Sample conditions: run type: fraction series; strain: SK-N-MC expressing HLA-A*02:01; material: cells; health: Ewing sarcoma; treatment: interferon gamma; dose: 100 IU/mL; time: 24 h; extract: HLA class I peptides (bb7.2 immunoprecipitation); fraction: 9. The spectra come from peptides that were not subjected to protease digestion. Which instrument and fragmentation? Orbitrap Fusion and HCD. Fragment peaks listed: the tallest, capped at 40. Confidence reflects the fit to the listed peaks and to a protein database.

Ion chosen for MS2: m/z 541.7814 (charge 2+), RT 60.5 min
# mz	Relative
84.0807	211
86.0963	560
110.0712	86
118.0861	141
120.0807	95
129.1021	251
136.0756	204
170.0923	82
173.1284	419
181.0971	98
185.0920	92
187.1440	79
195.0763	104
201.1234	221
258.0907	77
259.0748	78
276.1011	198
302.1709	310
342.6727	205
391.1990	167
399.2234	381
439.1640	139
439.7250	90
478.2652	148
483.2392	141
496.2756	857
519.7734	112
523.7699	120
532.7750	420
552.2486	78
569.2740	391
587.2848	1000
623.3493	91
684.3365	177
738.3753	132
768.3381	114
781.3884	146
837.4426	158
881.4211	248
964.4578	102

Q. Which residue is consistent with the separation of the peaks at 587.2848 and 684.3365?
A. Subtraction gives 97.0517, which matches the residue mass of proline (P) (97.0528).

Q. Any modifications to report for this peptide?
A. Yes - oxidation on M2.

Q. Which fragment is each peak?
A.
y1	118.09
y3	302.17
y4	399.22
y5	496.28
b2	276.10
b5	587.28
b6	684.34
b7	781.39
y5-H2O	478.27
b2-H2O	258.09
b2-NH3	259.07
b5-H2O	569.27
precursor-H2O 2+	532.78
internal PS	185.09
immonium L/I	86.10

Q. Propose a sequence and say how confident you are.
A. QM[+15.9949]PTLPPPSV
Conf.: almost certain, 99%

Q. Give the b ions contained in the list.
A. b2, b5, b6 and b7.